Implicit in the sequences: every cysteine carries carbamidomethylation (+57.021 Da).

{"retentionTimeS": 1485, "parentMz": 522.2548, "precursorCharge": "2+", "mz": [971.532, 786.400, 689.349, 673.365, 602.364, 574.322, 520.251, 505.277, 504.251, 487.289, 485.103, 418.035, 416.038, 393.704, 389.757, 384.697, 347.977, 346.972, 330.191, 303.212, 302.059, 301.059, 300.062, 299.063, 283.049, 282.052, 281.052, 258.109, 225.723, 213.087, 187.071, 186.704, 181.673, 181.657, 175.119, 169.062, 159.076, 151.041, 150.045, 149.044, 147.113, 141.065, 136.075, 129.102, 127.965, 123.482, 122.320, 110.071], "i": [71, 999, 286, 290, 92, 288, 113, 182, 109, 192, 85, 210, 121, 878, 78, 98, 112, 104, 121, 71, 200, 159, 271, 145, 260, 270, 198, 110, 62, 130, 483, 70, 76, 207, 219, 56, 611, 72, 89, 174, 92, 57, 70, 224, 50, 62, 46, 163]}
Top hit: DAAPDSPTAAK [confident]
Mods: none
Molecular formula: C43H70N12O18
Precursor error: +1.9 ppm
Matched intensity: 49%
Protein match: Uncharacterized protein Rv0441c (Rv0441c, P9WKW3)
Residues: 120-130
Order not fixed by the main ion series: D1-A2, P7-A10
Annotated peaks:
- y1-H2O, 129.102
- y1, 147.113
- a2, 159.076
- b2-H2O, 169.062
- b2, 187.071
- int(PD), 213.087
- b3, 258.109
- y8-H2O²⁺, 384.697
- y8²⁺, 393.704
- y5, 487.289
- y6, 574.322
- y7, 689.349
- y8, 786.400

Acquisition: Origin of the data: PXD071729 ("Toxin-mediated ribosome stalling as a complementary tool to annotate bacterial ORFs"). Taxonomy: Mycobacterium tuberculosis H37Rv. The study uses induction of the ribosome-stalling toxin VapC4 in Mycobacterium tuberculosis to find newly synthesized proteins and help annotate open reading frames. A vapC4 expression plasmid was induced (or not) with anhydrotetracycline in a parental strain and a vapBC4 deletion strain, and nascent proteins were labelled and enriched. The proteins were cleaved with trypsin. Instrument of acquisition: Orbitrap Eclipse.